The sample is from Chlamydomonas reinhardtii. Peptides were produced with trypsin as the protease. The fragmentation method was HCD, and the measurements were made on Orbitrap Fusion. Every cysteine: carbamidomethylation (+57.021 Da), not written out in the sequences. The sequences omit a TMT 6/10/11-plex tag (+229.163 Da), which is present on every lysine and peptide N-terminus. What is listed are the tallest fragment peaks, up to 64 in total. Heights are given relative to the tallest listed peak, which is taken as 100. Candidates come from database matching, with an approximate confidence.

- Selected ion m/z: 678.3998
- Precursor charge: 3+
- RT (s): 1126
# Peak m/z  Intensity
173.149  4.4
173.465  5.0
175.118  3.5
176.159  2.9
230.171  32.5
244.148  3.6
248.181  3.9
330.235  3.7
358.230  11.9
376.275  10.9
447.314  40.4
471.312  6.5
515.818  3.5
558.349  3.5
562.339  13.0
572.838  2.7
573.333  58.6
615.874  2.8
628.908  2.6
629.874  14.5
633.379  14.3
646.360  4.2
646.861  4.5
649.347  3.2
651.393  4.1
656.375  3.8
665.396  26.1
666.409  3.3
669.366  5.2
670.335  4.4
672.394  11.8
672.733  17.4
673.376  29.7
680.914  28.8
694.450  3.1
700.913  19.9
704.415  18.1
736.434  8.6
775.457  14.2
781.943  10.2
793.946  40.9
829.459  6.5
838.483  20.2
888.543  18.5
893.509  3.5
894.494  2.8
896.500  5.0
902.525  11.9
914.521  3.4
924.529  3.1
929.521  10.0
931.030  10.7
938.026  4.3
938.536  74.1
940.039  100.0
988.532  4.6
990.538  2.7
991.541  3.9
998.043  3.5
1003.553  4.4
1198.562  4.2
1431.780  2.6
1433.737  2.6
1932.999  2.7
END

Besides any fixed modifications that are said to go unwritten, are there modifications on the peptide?
No reportable modification.

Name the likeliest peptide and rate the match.
QLSDKDLAAADAK
How sure: high

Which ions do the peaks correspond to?
| m/z | ion |
|---|---|
| 376.275 | y1 +K |
| 447.314 | y2 +A |
| 562.339 | y3 +D |
| 633.379 | y4 +A |
| 704.415 | y5 +A |
| 775.457 | y6 +A |
| 888.543 | y7 +L |
| 1003.553 | y8 +D |
| 680.914 | y9++ +K |
| 781.943 | y11++ +SD |
| 838.483 | y12++ +L |
| 358.230 | b1 +Q |
| 471.312 | b2 +L |
| 558.349 | b3 +S |
| 673.376 | b4 +D |
| 515.818 | b5++ +K |
| 573.333 | b6++ +D |
| 629.874 | b7++ +L |
| 665.396 | b8++ +A |
| 700.913 | b9++ +A |
| 736.434 | b10++ +A |
| 793.946 | b11++ +D |
| 829.459 | b12++ +A |
| 656.375 | b8-H2O++ |
| 330.235 | a1 |
| 672.394 | prec-H2O+++ |
| 672.733 | prec-NH3+++ |
| 230.171 | whole tag |

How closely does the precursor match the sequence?
Since the calculated m/z is 678.3997, the error works out to +0.1 ppm.

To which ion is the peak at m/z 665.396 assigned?
The ion observed at m/z 665.396 is b8++. It represents the first 8 residues (QLSDKDLA), charge 2+.

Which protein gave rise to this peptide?
DEK-C domain-containing protein (CHLRE_12g513150v5, A8JH97), residues 186 to 198.

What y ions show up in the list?
y1, y2, y3, y4, y5, y6, y7, y8, y9, y11 and y12.